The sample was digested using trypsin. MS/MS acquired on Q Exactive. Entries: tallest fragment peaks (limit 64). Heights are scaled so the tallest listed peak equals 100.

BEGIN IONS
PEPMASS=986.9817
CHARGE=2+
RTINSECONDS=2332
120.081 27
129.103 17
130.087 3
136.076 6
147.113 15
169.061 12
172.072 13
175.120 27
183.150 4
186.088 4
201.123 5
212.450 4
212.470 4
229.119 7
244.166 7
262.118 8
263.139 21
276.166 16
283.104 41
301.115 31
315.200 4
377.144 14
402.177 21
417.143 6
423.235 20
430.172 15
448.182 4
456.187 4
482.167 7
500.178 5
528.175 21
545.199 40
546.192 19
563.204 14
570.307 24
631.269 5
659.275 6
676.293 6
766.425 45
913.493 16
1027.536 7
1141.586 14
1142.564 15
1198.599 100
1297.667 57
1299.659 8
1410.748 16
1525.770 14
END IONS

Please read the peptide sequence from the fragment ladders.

In neutral form, the 2+ precursor at m/z 986.9817 has a mass of 1971.949 Da.

From a start of water plus a proton (19.018), the y ions read from the C-terminal end:
y1 175.120: +156.102 = R
y2 276.166: +101.046 = T
y3 423.235: +147.069 = F
y4 570.307: +147.072 = F
y6 766.425: +196.118 = a gap consistent with P + V
y7 913.493: +147.068 = F
y8 1027.536: +114.043 = N
y9 1141.586: +114.050 = N
y10 1198.599: +57.013 = G
y11 1297.667: +99.068 = V
y12 1410.748: +113.081 = L/I
y13 1525.770: +115.022 = D
Remaining mass between the last y ion and MH+: 447.19 = an unassigned stretch

b-ion series, N-terminus onward, starting at 1.007 (a proton):
b? 301.115: +300.108 = a gap consistent with H + Y, or N + W
b? 448.182: +147.067 = F
b? 563.204: +115.022 = D
b? 676.293: +113.089 = L/I

What the steps support is <300.108>FDLVGNNF<196.118>FFTR; they leave the rest open. Leu and Ile weigh the same, so both are written L.

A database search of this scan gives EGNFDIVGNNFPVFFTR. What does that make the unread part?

EGN weighs 300.107, for the gap of 300.108.
PV weighs 196.121, for the gap of 196.118.
Total: 1971.948 Da calculated, 1971.949 Da from the precursor.

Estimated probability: 99%
Fragment annotation: 120.08 -> imm. F, 169.06 -> b2-H2O+, 172.07 -> int(GN), 175.12 -> y1+, 201.12 -> int(DI-CO), 229.12 -> int(DI), 262.12 -> int(NF), 276.17 -> y2+, 283.10 -> b3-H2O+, 301.12 -> b3+, 377.14 -> int(NFD), 423.24 -> y3+, 430.17 -> b4-H2O+, 448.18 -> b4+, 545.20 -> b5-H2O+, 563.20 -> b5+, 570.31 -> y4+, 676.29 -> b6+, 766.43 -> y6+, 913.49 -> y7+, 1027.54 -> y8+, 1141.59 -> y9+, 1198.60 -> y10+, 1297.67 -> y11+, 1410.75 -> y12+, 1525.77 -> y13+